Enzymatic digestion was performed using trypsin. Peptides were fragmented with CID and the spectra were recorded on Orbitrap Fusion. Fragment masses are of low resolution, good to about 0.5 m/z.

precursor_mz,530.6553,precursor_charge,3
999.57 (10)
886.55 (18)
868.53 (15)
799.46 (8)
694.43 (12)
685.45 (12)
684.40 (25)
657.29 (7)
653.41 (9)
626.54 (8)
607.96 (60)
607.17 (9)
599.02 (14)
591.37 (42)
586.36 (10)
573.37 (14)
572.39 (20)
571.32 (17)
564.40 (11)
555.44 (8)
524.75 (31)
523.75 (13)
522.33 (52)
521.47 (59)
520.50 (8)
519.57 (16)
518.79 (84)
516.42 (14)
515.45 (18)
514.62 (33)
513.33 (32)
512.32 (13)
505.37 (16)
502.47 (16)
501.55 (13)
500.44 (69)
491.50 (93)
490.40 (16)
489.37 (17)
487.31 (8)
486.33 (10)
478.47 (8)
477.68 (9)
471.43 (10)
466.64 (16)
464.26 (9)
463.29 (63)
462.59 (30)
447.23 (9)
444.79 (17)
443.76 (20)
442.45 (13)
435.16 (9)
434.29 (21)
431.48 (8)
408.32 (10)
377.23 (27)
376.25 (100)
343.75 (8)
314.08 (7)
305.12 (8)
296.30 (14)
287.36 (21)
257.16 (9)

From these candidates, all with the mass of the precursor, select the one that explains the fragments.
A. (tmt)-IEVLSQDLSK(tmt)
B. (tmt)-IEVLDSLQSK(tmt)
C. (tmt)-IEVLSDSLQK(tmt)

Answer: B
The b and y ions that match come to 5 for A, 10 for B and 5 for C.

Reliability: 0.99
Explained peaks:
| m/z | ion |
|---|---|
| 296.30 | y3^2 |
| 376.25 | y1 |
| 377.23 | y1 iso1 |
| 443.76 | b6^2 |
| 463.29 | y2 |
| 464.26 | y2 iso1 |
| 491.50 | b7-H2O^2 |
| 500.44 | b7^2 |
| 524.75 | prec-H2O^3 |
| 555.44 | b8-H2O^2 |
| 564.40 | b8^2 |
| 571.32 | b3 |
| 591.37 | y3 |
| 607.96 | b9^2 |
| 684.40 | b4 |
| 685.45 | b4 iso1 |
| 799.46 | b5 |
| 886.55 | b6 |
| 999.57 | b7 |